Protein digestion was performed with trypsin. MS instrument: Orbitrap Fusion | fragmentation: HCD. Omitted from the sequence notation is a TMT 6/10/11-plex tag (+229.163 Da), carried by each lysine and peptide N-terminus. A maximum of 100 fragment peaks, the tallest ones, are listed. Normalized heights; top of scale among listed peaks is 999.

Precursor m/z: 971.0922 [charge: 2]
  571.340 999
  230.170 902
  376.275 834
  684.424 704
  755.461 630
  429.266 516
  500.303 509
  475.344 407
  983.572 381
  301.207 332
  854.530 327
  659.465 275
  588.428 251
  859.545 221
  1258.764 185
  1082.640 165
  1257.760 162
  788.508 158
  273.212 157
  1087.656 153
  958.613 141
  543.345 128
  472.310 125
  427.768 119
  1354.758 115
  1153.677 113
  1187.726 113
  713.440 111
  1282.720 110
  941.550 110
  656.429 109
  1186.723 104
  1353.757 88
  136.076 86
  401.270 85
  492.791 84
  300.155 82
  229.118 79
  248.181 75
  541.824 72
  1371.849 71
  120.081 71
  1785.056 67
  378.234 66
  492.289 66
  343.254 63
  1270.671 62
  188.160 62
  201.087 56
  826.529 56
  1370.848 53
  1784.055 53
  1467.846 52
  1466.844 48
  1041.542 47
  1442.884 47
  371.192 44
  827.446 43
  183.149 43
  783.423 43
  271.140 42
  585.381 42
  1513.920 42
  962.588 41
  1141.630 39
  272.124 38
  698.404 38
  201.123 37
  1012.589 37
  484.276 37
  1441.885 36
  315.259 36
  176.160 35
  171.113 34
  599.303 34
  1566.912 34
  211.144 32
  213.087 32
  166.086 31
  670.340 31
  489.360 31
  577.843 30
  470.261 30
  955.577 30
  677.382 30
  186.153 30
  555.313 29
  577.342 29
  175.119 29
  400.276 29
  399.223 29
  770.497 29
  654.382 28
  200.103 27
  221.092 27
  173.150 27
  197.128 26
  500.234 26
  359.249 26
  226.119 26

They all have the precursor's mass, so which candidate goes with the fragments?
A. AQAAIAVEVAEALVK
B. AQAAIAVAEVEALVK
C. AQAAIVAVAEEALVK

A
Per candidate, the matched b and y ions number 25 for A, 21 for B and 19 for C.

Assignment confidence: high, 99%
Matched peaks: 171.113 internal AV, 200.103 internal QA, 201.087 internal AE, 201.123 internal VE-CO, 229.118 internal VE, 230.170 cleaved tag, 271.140 internal QAA, 272.124 internal AEA, 273.212 a1, 300.155 internal AVE, 301.207 b1, 359.249 y1-NH3, 371.192 internal VAEA, 376.275 y1, 399.223 internal AVEV, 401.270 a2, 429.266 b2, 472.310 a3, 475.344 y2, 500.303 b3, 543.345 a4, 571.340 b4, 588.428 y3, 656.429 a5, 659.465 y4, 684.424 b5, 755.461 b6, 770.497 y5-H2O, 788.508 y5, 826.529 a7, 854.530 b7, 859.545 y6, 955.577 a8, 958.613 y7, 962.588 prec-NH3^2, 983.572 b8, 1082.640 b9, 1087.656 y8, 1153.677 b10, 1186.723 y9, 1187.726 y9 isotope, 1257.760 y10, 1258.764 y10 isotope, 1282.720 b11, 1353.757 b12, 1354.758 b12 isotope, 1370.848 y11, 1371.849 y11 isotope, 1441.885 y12, 1442.884 y12 isotope, 1466.844 b13, 1467.846 b13 isotope